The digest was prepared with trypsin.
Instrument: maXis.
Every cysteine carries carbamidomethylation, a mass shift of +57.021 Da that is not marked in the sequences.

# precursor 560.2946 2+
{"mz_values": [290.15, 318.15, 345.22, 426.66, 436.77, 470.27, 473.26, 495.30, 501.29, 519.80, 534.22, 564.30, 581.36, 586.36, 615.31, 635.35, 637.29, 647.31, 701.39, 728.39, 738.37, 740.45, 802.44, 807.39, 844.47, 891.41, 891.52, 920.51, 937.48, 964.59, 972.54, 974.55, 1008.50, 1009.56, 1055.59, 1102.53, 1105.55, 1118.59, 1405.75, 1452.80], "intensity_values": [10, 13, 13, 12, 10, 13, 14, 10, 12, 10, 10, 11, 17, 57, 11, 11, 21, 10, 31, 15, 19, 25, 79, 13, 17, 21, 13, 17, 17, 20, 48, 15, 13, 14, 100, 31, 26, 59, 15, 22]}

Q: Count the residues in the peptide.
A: Residue count: 10.

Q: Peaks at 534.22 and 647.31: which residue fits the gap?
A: With a residue mass of 113.08, leucine or isoleucine (L/I) matches the gap of 113.09.

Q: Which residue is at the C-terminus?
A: R = arginine.

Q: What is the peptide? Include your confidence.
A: {"M[Oxidation]GITDLQGLR": "confident"}

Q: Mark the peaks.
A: a3 at 290.15 | b3 at 318.15 | y3 at 345.22 | b5 at 534.22 | y5 at 586.36 | b6 at 647.31 | y6 at 701.39 | y7 at 802.44 | y9 at 972.54